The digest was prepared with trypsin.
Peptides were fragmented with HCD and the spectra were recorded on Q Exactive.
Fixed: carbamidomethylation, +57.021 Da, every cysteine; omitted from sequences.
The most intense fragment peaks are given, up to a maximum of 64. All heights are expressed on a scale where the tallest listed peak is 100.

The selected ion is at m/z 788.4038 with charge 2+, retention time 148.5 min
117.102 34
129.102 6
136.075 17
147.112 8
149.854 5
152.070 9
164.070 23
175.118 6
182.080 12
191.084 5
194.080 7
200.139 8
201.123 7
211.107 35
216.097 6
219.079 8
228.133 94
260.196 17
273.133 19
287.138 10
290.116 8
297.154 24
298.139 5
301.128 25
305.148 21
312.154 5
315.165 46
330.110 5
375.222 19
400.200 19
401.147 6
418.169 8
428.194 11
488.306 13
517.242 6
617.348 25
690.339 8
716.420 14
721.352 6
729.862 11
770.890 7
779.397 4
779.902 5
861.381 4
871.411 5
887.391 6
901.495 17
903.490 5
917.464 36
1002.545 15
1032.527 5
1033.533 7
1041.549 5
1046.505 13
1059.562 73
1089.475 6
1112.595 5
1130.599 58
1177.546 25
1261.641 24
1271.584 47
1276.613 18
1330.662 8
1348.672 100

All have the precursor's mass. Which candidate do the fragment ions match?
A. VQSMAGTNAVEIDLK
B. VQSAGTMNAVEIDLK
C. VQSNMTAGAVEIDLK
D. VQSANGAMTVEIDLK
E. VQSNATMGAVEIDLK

It's A: VQSMAGTNAVEIDLK. Matched b and y ions by option: 15 for A, 12 for B, 10 for C, 10 for D and 10 for E.

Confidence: firm, 99%
Fragment annotation:
  129.102 y(1)-H2O+
  147.112 y(1)+
  191.084 int. SM-CO
  200.139 a(2)+
  211.107 b(2)-NH3+
  216.097 int. QS
  219.079 int. SM
  228.133 b(2)+
  260.196 y(2)+
  290.116 int. SMA
  297.154 b(3)-H2O+
  298.139 b(3)-NH3+
  315.165 b(3)+
  375.222 y(3)+
  428.194 b(4)-H2O+
  488.306 y(4)+
  517.242 b(5)+
  617.348 y(5)+
  716.420 y(6)+
  729.862 y(14)-H2O++
  779.397 parent-H2O++
  779.902 parent-H2O++ isotope
  901.495 y(8)+
  1002.545 y(9)+
  1041.549 y(10)-H2O+
  1059.562 y(10)+
  1112.595 y(11)-H2O+
  1130.599 y(11)+
  1261.641 y(12)+
  1330.662 y(13)-H2O+
  1348.672 y(13)+